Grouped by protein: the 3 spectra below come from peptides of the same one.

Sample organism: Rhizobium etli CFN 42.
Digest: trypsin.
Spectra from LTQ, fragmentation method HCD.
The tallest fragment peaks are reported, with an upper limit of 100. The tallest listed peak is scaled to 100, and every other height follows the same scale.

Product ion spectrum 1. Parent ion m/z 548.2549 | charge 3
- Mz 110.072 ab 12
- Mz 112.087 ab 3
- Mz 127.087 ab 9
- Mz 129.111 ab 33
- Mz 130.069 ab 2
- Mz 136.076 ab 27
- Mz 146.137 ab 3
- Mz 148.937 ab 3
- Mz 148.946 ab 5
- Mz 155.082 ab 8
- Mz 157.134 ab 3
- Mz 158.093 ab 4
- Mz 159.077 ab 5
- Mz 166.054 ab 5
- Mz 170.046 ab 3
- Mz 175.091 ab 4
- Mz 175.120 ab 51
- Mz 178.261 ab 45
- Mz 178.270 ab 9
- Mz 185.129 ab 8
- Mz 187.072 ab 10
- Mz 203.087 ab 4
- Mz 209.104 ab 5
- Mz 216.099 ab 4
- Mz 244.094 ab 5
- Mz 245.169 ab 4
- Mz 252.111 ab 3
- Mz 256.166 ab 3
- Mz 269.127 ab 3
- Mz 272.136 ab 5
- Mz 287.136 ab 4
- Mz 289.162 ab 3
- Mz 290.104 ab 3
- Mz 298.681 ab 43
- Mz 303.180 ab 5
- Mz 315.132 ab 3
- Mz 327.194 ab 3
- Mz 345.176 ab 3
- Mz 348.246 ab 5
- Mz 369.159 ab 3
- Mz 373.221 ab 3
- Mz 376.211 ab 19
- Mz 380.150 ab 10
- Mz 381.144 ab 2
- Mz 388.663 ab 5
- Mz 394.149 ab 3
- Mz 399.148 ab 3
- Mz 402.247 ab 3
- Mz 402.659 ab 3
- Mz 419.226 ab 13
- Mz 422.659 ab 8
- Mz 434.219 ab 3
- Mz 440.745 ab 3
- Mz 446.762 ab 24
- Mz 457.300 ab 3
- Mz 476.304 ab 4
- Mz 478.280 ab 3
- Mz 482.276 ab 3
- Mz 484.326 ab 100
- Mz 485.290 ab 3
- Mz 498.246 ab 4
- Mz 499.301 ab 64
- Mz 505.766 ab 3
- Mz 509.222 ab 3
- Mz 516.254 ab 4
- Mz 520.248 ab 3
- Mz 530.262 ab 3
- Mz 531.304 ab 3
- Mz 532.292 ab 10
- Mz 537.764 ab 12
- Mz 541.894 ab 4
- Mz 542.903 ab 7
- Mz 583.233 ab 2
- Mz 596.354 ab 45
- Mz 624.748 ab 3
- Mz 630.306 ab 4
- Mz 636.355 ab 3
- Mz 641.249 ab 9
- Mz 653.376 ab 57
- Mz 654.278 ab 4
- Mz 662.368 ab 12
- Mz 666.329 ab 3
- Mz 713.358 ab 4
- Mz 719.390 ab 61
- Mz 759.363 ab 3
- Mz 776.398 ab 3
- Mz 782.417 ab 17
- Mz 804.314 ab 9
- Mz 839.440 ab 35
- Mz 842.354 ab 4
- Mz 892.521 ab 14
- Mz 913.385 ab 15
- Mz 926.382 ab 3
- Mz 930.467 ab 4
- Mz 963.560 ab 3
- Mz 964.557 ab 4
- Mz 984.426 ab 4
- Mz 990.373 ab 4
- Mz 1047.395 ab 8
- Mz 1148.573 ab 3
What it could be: {"GGHM[Oxidation]QNYGEGPPVQR": "near certain, 99%"}
Peaks accounted for:
mz,ion
110.07,immonium H
112.09,immonium R-NH3
127.09,GP-CO internal
136.08,immonium Y
155.08,GP internal
158.09,y1-NH3
159.08,GE-CO internal
175.12,y1
187.07,GE internal
244.09,GEG internal
252.11,b3
298.68,y5++
303.18,y2
327.19,y6++
394.15,b7-NH3++
399.15,b4
402.25,y3
402.66,b7++
422.66,b8-NH3++
482.28,y4-NH3
499.30,y4
596.35,y5
636.36,y6-NH3
641.25,b6
653.38,y6
782.42,y7
804.31,b7
839.44,y8
926.38,b9-CH4SO
990.37,b9
1047.40,b10

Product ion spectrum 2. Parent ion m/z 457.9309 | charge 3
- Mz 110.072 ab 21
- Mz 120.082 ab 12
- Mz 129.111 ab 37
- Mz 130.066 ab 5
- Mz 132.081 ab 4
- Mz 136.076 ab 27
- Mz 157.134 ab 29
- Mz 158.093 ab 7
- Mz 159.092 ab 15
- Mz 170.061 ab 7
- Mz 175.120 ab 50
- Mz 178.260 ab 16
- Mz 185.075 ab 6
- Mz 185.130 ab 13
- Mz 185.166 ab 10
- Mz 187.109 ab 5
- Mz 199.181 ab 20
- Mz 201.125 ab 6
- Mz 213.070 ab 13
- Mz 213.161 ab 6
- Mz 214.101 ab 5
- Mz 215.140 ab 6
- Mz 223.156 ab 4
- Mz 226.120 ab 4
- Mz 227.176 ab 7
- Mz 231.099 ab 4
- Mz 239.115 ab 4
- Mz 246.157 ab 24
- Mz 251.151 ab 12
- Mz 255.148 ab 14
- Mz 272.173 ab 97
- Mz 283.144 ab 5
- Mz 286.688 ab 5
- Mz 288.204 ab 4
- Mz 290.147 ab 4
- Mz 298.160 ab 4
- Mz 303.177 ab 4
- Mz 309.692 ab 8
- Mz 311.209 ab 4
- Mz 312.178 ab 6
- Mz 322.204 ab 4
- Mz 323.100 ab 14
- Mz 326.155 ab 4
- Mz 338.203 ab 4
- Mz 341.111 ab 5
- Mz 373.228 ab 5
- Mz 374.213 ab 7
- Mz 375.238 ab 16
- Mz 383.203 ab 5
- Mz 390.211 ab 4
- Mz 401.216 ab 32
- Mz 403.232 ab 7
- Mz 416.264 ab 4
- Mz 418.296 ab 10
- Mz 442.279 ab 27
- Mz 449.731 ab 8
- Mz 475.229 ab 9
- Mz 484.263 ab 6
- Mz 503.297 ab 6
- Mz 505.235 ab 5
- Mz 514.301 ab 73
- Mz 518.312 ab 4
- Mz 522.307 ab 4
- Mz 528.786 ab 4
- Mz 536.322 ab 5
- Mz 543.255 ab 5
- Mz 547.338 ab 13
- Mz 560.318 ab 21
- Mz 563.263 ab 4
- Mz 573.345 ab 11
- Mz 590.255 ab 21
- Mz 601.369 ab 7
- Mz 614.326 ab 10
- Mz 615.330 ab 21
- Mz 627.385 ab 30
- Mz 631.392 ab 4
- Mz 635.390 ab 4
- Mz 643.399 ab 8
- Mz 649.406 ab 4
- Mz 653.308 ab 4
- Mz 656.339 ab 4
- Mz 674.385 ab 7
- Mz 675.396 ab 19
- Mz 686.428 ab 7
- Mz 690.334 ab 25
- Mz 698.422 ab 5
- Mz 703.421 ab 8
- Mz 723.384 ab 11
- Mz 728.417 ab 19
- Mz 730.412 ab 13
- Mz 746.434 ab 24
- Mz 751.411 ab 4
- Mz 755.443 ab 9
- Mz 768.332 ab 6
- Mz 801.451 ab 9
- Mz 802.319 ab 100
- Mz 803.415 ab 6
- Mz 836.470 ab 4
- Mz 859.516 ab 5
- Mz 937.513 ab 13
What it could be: {"AILHTLYGQSLR": "near certain, 99%"}
Peaks accounted for:
mz,ion
110.07,immonium H
136.08,immonium Y
157.13,a2
158.09,y1-NH3
175.12,y1
185.13,b2
288.20,y2
375.24,y3
503.30,y4
518.31,b5-H2O
528.79,y9-H2O++
536.32,b5
560.32,y5
631.39,b6-H2O
649.41,b6
723.38,y6
836.47,y7
937.51,y8

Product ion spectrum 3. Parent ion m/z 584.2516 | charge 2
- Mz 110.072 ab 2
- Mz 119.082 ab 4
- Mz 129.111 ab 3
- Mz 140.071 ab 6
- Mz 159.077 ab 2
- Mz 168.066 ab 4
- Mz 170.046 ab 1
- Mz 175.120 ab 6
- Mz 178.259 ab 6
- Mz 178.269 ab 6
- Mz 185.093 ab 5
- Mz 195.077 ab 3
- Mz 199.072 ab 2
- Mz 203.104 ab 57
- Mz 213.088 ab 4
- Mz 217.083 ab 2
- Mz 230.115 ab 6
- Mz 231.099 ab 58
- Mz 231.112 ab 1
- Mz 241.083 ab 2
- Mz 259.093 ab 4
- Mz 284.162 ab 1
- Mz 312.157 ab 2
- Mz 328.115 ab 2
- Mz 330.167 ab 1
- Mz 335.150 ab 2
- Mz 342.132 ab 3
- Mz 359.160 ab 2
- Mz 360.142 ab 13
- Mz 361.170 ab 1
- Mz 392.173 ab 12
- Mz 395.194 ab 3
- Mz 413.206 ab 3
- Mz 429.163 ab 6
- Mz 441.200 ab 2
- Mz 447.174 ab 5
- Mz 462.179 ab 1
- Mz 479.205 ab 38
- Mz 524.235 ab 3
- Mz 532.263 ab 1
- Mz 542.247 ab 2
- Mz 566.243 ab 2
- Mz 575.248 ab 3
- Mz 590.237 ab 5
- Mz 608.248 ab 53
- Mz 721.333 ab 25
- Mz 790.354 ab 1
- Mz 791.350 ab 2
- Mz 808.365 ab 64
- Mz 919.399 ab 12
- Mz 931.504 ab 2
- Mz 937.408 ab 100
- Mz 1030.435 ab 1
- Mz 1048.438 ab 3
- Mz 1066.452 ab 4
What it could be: {"TQ[Deamidated]ESLESGC[Carbamidomethyl]R": "near certain, 99%"}
Peaks accounted for:
mz,ion
175.12,y1
199.07,ES-H2O internal
203.10,a2
213.09,b2-H2O
217.08,ES internal
231.10,b2
241.08,Q[Deamidated]E-H2O internal
259.09,Q[Deamidated]E internal
312.16,ESL-H2O internal
330.17,ESL internal
335.15,y2
342.13,b3-H2O
360.14,b3
361.17,y6++
392.17,y3
429.16,b4-H2O
447.17,b4
462.18,y4-NH3
479.21,y4
542.25,b5-H2O
575.25,p-H2O++
590.24,y5-H2O
608.25,y5
721.33,y6
790.35,y7-H2O
808.37,y7
919.40,y8-H2O
937.41,y8
1048.44,y9-H2O
1066.45,y9

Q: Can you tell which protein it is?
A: Succinate dehydrogenase flavoprotein subunit (sdhA, Q2K3E5).

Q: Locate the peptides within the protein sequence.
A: GGHMQNYGEGPPVQR (132-146), AILHTLYGQSLR (157-168), TQESLESGCR (489-498).

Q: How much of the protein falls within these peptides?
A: A total of 37 of 613 residues (6%).